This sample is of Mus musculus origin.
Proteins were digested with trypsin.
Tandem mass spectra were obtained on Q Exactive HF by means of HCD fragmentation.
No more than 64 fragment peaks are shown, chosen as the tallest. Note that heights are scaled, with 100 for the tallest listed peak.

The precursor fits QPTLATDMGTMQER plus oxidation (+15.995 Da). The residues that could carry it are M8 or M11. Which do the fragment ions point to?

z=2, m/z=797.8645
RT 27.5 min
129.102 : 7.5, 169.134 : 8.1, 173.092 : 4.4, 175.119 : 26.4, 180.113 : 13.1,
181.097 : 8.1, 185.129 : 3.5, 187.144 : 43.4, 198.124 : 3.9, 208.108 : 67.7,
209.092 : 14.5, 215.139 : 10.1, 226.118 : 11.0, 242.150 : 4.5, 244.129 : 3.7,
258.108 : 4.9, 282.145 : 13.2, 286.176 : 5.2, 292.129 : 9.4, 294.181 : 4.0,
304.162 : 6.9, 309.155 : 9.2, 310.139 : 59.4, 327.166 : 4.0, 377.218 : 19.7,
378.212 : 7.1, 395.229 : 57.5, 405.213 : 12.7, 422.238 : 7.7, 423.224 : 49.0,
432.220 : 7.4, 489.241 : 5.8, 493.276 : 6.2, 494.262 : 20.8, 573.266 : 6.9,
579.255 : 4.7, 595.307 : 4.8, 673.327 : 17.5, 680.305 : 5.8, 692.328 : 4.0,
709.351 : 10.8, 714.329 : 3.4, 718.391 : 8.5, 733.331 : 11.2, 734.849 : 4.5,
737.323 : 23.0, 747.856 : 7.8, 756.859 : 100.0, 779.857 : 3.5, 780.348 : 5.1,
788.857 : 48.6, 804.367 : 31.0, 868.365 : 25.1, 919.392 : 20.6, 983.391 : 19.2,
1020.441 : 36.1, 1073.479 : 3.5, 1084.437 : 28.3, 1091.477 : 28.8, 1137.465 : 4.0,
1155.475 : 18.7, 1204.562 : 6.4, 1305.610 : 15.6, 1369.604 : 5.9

The fragment evidence, y4 at 579.255, y5 at 680.305 and y6 at 737.323, agrees with M11 but not with M8. The site is M11, that is, QPTLATDMGTM(ox)QER.

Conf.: near certain, 99%
Labelled peaks: 173.092 internal-AT | 175.119 y1 | 185.129 internal-LA | 187.144 internal-TL-CO | 198.124 a2 | 208.108 b2-H2O | 209.092 b2-NH3 | 215.139 internal-TL | 226.118 b2 | 258.108 internal-QE | 286.176 internal-TLA | 304.162 y2 | 309.155 b3-H2O | 310.139 b3-NH3 | 327.166 b3 | 422.238 b4-H2O | 423.224 b4-NH3 | 432.220 y3 | 493.276 b5-H2O | 494.262 b5-NH3 | 579.255 y4 | 595.307 b6-NH3 | 673.327 y6-CH4SO | 680.305 y5 | 709.351 b7-H2O | 737.323 y6 | 788.857 precursor-H2O^2+ | 804.367 y7-CH4SO | 868.365 y7 | 919.392 y8-CH4SO | 983.391 y8 | 1020.441 y9-CH4SO | 1084.437 y9 | 1091.477 y10-CH4SO | 1137.465 y10-H2O | 1155.475 y10 | 1204.562 y11-CH4SO | 1305.610 y12-CH4SO | 1369.604 y12